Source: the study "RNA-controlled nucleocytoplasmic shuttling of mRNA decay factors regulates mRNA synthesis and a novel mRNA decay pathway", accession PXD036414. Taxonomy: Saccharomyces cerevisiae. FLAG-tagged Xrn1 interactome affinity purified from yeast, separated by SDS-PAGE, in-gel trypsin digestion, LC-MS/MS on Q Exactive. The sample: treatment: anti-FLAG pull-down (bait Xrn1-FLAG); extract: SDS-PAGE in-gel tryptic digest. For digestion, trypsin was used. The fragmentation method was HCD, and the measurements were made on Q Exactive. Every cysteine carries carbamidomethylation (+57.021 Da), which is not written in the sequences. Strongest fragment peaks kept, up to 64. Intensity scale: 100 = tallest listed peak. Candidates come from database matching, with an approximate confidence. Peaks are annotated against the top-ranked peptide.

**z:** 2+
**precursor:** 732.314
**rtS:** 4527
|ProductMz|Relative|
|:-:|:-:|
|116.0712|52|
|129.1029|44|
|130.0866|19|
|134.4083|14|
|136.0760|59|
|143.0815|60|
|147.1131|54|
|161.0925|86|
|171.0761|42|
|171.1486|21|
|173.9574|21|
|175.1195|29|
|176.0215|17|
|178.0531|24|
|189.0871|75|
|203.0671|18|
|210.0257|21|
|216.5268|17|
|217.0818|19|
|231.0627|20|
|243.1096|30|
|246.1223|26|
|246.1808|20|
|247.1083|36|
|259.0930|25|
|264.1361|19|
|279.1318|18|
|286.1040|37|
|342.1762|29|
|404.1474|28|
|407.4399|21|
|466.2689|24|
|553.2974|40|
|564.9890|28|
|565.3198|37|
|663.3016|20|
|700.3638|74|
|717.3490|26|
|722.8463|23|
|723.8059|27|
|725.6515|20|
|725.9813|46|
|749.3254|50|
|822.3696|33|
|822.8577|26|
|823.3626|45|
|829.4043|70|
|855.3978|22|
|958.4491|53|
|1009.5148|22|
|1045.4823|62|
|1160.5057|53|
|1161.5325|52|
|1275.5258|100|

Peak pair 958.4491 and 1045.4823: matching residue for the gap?
Measured gap 87.0332 versus residue mass 87.0320: a match to serine (S).

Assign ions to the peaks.
147.11 → y1 +K
246.18 → y2 +V
466.27 → y4 +GY
553.30 → y5 +S
700.36 → y6 +F
829.40 → y7 +E
958.45 → y8 +E
1045.48 → y9 +S
1160.51 → y10 +D
1275.53 → y11 +D
189.09 → b2 +ST
129.10 → y1-H2O
130.09 → y1-NH3
342.18 → y6-NH3^2
171.08 → b2-H2O
286.10 → b3-H2O
161.09 → a2
723.81 → precursor-NH3^2
203.07 → internal DS
217.08 → internal TD
231.06 → internal DD
259.09 → internal EE
136.08 → imm(Y)

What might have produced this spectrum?
STDDSEEFSGYVK
Estimated confidence: 0.99
Other possibilities: n/a